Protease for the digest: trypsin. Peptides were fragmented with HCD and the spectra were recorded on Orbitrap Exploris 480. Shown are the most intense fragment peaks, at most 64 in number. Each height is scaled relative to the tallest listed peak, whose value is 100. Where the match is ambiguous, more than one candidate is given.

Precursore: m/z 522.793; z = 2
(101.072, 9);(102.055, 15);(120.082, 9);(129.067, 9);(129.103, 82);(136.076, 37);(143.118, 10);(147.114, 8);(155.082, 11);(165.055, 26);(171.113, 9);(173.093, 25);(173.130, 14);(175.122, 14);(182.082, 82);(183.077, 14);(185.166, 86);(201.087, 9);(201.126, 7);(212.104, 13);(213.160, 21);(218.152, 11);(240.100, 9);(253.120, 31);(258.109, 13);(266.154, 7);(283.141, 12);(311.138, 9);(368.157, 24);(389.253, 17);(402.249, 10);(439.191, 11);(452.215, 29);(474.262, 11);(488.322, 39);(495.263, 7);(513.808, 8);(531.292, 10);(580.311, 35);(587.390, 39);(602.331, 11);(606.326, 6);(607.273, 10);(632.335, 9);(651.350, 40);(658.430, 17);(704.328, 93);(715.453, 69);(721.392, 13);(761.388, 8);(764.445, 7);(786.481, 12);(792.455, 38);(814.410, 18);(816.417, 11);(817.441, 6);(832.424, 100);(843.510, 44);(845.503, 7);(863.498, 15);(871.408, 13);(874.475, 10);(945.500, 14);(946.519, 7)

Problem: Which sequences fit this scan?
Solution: VIKPPAGEAY
Probability: 0.99

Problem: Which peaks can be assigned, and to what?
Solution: 182.082 y(1); 253.120 y(2); 607.273 y(6); 704.328 y(7); 832.424 y(8); 945.500 y(9); 213.160 b(2); 792.455 b(8); 863.498 b(9); 814.410 y(8)-H2O; 845.503 b(9)-H2O; 185.166 a(2); 240.100 int AGE-H2O; 258.109 int AGE; 452.215 int PPAGE; 102.055 E immonium; 136.076 Y immonium

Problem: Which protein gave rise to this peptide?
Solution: NADH-quinone oxidoreductase subunit D (nuoD, A0A6N7IQ97, Desulfofundulus thermobenzoicus), residues 289 to 298; number of other genes with the same peptide: 1.

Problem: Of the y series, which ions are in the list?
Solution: y1, y2, y6, y7, y8 and y9.